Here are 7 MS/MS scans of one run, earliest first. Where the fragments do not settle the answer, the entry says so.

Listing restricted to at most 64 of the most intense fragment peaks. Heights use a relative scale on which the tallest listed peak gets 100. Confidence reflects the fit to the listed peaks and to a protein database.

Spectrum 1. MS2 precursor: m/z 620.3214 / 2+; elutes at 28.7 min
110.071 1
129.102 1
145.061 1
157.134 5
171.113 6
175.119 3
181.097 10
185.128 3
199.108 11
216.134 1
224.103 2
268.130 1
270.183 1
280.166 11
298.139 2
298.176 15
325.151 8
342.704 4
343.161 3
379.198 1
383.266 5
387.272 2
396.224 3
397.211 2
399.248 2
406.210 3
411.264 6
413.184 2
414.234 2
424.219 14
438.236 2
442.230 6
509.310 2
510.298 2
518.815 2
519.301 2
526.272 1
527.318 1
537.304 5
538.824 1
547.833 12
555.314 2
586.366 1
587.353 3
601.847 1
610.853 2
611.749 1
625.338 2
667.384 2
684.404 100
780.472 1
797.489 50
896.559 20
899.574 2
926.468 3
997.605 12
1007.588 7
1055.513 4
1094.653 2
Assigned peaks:
| m/z | ion |
|---|---|
| 413.184 | y_3 |
| 526.272 | y_4 |
| 625.338 | y_5 |
| 926.468 | y_8 |
| 1055.513 | y_9 |
| 185.128 | b_2 |
| 129.102 | y_1-H2O |
| 157.134 | a_2 |
Interpretation: ALESDVVICYK, medium

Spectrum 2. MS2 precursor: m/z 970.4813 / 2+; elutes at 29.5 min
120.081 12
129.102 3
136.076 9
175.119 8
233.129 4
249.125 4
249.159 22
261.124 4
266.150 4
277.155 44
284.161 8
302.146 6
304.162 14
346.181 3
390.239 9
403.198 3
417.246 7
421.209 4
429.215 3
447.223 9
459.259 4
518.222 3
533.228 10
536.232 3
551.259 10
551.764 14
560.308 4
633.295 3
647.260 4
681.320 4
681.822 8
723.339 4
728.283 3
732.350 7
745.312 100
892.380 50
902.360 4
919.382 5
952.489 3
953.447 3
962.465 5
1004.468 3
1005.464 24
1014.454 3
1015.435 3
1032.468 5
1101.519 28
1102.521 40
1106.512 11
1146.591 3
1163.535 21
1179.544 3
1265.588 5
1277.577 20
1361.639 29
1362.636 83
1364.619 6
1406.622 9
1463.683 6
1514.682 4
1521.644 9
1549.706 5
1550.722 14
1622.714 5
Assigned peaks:
| m/z | ion |
|---|---|
| 175.119 | y_1 |
| 304.162 | y_2 |
| 417.246 | y_3 |
| 732.350 | y_6 |
| 1004.468 | y_9 |
| 1101.519 | y_10 |
| 551.259 | y_10²⁺ |
| 1361.639 | y_12 |
| 681.320 | y_12²⁺ |
| 1549.706 | y_14 |
| 277.155 | b_2 |
| 390.239 | b_3 |
| 459.259 | b_4-H2O |
| 560.308 | b_5-H2O |
| 249.159 | a_2 |
| 136.076 | imm. Y |
| 551.764 | y_10²⁺ iso1 |
| 681.822 | y_12²⁺ iso1 |
| 1005.464 | y_9 iso1 |
| 1102.521 | y_10 iso1 |
| 1362.636 | y_12 iso1 |
| 1550.722 | y_14 iso1 |
Interpretation: IYISTPYPGNTAEDIER isolated at M+1, high
Matched intensity: 51% | Backbone bonds with an ion: 9 of 16 | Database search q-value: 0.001 | Protein: Acriflavin resistance protein (Celly_1678, F0RAU6)

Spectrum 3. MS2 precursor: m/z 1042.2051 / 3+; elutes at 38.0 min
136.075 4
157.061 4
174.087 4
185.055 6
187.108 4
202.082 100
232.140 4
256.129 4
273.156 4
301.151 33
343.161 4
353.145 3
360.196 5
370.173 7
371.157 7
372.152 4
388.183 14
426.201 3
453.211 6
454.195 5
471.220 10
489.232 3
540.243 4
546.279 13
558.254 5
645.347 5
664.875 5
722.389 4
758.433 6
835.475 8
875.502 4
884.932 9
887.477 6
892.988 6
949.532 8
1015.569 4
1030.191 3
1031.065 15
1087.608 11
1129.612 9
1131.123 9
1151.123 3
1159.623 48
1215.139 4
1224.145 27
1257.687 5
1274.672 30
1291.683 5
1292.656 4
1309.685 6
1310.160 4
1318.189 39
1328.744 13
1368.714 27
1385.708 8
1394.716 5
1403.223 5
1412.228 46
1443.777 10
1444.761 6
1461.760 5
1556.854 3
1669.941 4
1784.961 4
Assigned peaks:
| m/z | ion |
|---|---|
| 232.140 | y_2 |
| 360.196 | y_3 |
| 546.279 | y_4 |
| 645.347 | y_5 |
| 758.433 | y_6 |
| 887.477 | y_7 |
| 1015.569 | y_8 |
| 1129.612 | y_9 |
| 1328.744 | y_11 |
| 664.875 | y_11²⁺ |
| 1443.777 | y_12 |
| 722.389 | y_12²⁺ |
| 1556.854 | y_13 |
| 1669.941 | y_14 |
| 835.475 | y_14²⁺ |
| 1784.961 | y_15 |
| 892.988 | y_15²⁺ |
| 949.532 | y_16²⁺ |
| 1031.065 | y_17²⁺ |
| 1087.608 | y_18²⁺ |
| 1131.123 | y_19²⁺ |
| 1159.623 | y_20²⁺ |
| 1224.145 | y_21²⁺ |
| 1274.672 | y_22²⁺ |
| 1318.189 | y_23²⁺ |
| 1368.714 | y_24²⁺ |
| 1412.228 | y_25²⁺ |
| 1461.760 | y_26²⁺ |
| 202.082 | b_2 |
| 301.151 | b_3 |
| 388.183 | b_4 |
| 489.232 | b_5 |
| 1151.123 | y_20-NH3²⁺ |
| 1215.139 | y_21-H2O²⁺ |
| 1309.685 | y_23-NH3²⁺ |
| 1403.223 | y_25-H2O²⁺ |
| 185.055 | b_2-NH3 |
| 370.173 | b_4-H2O |
| 371.157 | b_4-NH3 |
| 471.220 | b_5-H2O |
| 558.254 | b_6-H2O |
| 174.087 | a_2 |
| 273.156 | a_3 |
| 187.108 | VS internal |
| 136.075 | imm. Y |
Interpretation: SNVSTSTEGSLYIDLIDAKNKELVWQGR isolated at M+1, high
Matched intensity: 87% | Backbone bonds with an ion: 24 of 27 | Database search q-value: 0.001 | Protein: DUF4136 domain-containing protein (Celly_0689, F0RBQ7)

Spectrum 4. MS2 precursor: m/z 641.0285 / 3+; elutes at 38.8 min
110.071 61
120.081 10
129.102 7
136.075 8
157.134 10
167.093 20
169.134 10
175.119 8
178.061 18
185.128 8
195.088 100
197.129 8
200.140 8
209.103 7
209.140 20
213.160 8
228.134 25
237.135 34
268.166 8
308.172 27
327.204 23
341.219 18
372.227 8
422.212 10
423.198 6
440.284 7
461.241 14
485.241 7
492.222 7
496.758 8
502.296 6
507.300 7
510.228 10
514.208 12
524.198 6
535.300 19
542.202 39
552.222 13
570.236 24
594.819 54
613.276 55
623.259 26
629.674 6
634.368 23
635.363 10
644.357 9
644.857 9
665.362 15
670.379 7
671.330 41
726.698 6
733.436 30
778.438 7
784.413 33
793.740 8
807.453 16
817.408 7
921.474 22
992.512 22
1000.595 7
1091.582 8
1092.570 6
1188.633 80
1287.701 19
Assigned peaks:
| m/z | ion |
|---|---|
| 175.119 | y_1 |
| 671.330 | y_4 |
| 784.413 | y_5 |
| 921.474 | y_6 |
| 461.241 | y_6²⁺ |
| 992.512 | y_7 |
| 496.758 | y_7²⁺ |
| 1091.582 | y_8 |
| 1188.633 | y_9 |
| 594.819 | y_9²⁺ |
| 1287.701 | y_10 |
| 644.357 | y_10²⁺ |
| 807.453 | y_13²⁺ |
| 195.088 | b_2 |
| 308.172 | b_3 |
| 422.212 | b_4 |
| 535.300 | b_5 |
| 634.368 | b_6 |
| 733.436 | b_7 |
| 1000.595 | b_10 |
| 167.093 | a_2 |
| 507.300 | a_5 |
| 169.134 | VP-CO internal |
| 197.129 | VP internal |
| 200.140 | IN-CO internal |
| 209.103 | AH internal |
| 213.160 | LV internal |
| 228.134 | IN internal |
| 268.166 | PVA internal |
| 327.204 | NLV internal |
| 341.219 | INL internal |
| 440.284 | INLV internal |
| 110.071 | imm. H |
| 120.081 | imm. F |
| 136.075 | imm. Y |
| 644.857 | y_10²⁺ iso1 |
Interpretation: GHINLVVPVAHIWYFR, high
Matched intensity: 67% | Backbone bonds with an ion: 12 of 15 | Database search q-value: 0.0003 | Protein: DNA-directed RNA polymerase subunit beta' (rpoC, F0RA29)

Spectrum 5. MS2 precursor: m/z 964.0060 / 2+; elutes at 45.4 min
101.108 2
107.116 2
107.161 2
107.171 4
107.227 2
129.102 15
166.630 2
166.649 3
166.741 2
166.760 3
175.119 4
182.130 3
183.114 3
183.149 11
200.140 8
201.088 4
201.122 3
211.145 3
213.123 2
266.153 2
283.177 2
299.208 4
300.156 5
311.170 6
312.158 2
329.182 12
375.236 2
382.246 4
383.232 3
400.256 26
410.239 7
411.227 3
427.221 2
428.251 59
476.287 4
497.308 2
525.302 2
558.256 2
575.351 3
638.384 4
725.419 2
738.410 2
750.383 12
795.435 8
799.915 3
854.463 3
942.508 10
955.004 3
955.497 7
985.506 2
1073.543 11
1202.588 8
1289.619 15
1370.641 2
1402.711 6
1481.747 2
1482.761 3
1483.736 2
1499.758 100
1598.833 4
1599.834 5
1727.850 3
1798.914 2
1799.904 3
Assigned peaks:
| m/z | ion |
|---|---|
| 175.119 | y_1 |
| 375.236 | y_3 |
| 476.287 | y_4 |
| 575.351 | y_5 |
| 738.410 | y_6 |
| 795.435 | y_7 |
| 942.508 | y_8 |
| 1073.543 | y_9 |
| 1202.588 | y_10 |
| 1289.619 | y_11 |
| 1402.711 | y_12 |
| 1499.758 | y_13 |
| 750.383 | y_13²⁺ |
| 1598.833 | y_14 |
| 799.915 | y_14²⁺ |
| 1727.850 | y_15 |
| 1798.914 | y_16 |
| 200.140 | b_2 |
| 329.182 | b_3 |
| 428.251 | b_4 |
| 525.302 | b_5 |
| 638.384 | b_6 |
| 725.419 | b_7 |
| 854.463 | b_8 |
| 985.506 | b_9 |
| 1481.747 | y_13-H2O |
| 182.130 | b_2-H2O |
| 183.114 | b_2-NH3 |
| 311.170 | b_3-H2O |
| 312.158 | b_3-NH3 |
| 410.239 | b_4-H2O |
| 411.227 | b_4-NH3 |
| 101.108 | a_1 |
| 400.256 | a_4 |
| 497.308 | a_5 |
| 955.004 | precursor-H2O²⁺ |
| 955.497 | precursor-NH3²⁺ |
| 183.149 | PL-CO internal |
| 201.088 | AE internal |
| 201.122 | LS internal |
| 211.145 | PL internal |
| 300.156 | AEV internal |
| 427.221 | PLSE internal |
| 558.256 | PLSEM internal |
| 1482.761 | y_13-H2O iso1 |
| 1599.834 | y_14 iso1 |
| 1799.904 | y_16 iso1 |
Interpretation: KAEVPLSEMFGYVTSLR, high
Matched intensity: 88% | Backbone bonds with an ion: 15 of 16 | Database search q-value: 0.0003 | Protein: Elongation factor G (fusA, F0REZ0)

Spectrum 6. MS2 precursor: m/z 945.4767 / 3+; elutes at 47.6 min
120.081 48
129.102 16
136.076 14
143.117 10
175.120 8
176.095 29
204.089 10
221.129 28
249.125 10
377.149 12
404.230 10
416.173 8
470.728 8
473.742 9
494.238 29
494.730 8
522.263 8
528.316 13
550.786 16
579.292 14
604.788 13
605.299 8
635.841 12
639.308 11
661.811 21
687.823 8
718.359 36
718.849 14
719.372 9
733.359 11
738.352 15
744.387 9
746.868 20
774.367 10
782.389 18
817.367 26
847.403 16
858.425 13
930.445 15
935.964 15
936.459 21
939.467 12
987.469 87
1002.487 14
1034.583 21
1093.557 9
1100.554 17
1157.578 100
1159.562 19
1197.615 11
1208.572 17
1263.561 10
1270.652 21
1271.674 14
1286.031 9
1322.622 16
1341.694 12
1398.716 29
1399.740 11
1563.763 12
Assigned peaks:
| m/z | ion |
|---|---|
| 175.120 | y_1 |
| 404.230 | y_4 |
| 817.367 | y_7 |
| 930.445 | y_8 |
| 987.469 | y_9 |
| 494.238 | y_9²⁺ |
| 1100.554 | y_10 |
| 550.786 | y_10²⁺ |
| 1157.578 | y_11 |
| 579.292 | y_11²⁺ |
| 1270.652 | y_12 |
| 635.841 | y_12²⁺ |
| 1341.694 | y_13 |
| 1398.716 | y_14 |
| 733.359 | b_7 |
| 847.403 | b_8 |
| 473.742 | b_9²⁺ |
| 1093.557 | b_10 |
| 1208.572 | b_11 |
| 604.788 | b_11²⁺ |
| 1322.622 | b_12 |
| 661.811 | b_12²⁺ |
| 718.359 | b_13²⁺ |
| 746.868 | b_14²⁺ |
| 1563.763 | b_15 |
| 782.389 | b_15²⁺ |
| 935.964 | y_18-NH3²⁺ |
| 738.352 | b_14-NH3²⁺ |
| 858.425 | b_17-H2O²⁺ |
| 939.467 | precursor-NH3³⁺ |
| 377.149 | FDN internal |
| 120.081 | imm. F |
| 936.459 | y_18-NH3²⁺ iso1 |
Interpretation: SAGFRDVNVFDNLGALGLGIHEM(ox)GTAR isolated at M+1, fairly high or SAGFRDVNVFDNLGALGLGIH(ox)EMGTAR isolated at M+1, very low
Matched intensity: 68% | Backbone bonds with an ion: 16 of 26 | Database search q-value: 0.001 | Protein: Glucose-methanol-choline oxidoreductase (Celly_1667, F0RAT5)

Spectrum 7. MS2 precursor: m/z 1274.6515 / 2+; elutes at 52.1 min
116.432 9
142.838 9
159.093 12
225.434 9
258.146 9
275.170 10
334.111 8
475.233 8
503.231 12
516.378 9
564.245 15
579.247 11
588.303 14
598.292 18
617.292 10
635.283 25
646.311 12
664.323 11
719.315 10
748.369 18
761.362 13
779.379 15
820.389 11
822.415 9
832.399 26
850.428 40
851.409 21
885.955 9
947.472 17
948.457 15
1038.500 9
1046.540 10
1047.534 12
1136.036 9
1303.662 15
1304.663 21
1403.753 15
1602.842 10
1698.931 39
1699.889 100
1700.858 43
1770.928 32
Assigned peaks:
| m/z | ion |
|---|---|
| 275.170 | y_2 |
| 564.245 | y_4 |
| 635.283 | y_5 |
| 748.369 | y_6 |
| 1046.540 | y_9 |
| 1303.662 | y_12 |
| 779.379 | b_7 |
| 947.472 | b_9 |
| 258.146 | y_2-NH3 |
| 598.292 | b_6-H2O |
| 761.362 | b_7-H2O |
| 832.399 | b_8-H2O |
| 159.093 | imm. W |
| 1304.663 | y_12 iso1 |
Interpretation: LGTSAWYAPGAAVSGLVQAIAC[+71.0371]DQK, fairly high
Protein: Malate dehydrogenase (mdh, F0RGC3)

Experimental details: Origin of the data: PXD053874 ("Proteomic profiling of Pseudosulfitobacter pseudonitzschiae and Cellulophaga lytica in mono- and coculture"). The study's record names Cellulophaga lytica and Pseudosulfitobacter pseudonitzschiae. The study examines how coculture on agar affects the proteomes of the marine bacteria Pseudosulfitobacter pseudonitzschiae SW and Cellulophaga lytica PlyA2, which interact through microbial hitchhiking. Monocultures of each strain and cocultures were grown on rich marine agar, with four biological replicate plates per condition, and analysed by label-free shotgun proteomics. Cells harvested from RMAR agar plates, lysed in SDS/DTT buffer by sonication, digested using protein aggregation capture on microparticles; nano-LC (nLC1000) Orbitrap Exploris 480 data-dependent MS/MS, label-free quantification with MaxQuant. Experimental condition: material: cells from agar colonies; medium: RMAR agar (1.2% agar). The proteins were cleaved with trypsin. Mass spectrometer Orbitrap Exploris 480, fragmentation HCD.